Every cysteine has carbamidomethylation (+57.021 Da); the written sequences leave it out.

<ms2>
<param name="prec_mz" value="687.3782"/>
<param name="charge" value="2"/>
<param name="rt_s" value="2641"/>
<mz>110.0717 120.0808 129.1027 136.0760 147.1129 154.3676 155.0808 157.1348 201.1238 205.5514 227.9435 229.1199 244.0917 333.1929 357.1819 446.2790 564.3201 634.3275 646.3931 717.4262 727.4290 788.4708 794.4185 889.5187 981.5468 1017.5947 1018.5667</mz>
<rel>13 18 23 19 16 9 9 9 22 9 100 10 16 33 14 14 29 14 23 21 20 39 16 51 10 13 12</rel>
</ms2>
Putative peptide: LDQQTAASLLWK
Confidence: 0.99
Formula: C62H100N16O19; Matched intensity: 55%; Backbone bonds with an ion: 9 of 11; Precursor neutral mass: 1372.742 Da; Residues the ladder does not order: L1-D2, S8-L9
Fragment matches: 129.10 -> y1-H2O; 147.11 -> y1; 201.12 -> a2; 229.12 -> b2; 244.09 -> DQ internal; 333.19 -> y2; 357.18 -> b3; 446.28 -> y3; 564.32 -> y10-H2O²⁺; 646.39 -> y5; 717.43 -> y6; 788.47 -> y7; 889.52 -> y8; 1017.59 -> y9

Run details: Species in the dataset: Mus musculus and Heterocephalus glaber. Sample conditions: extract: in-gel tryptic digest. Protein cleavage by trypsin. Acquisition: HCD on Orbitrap Exploris 480.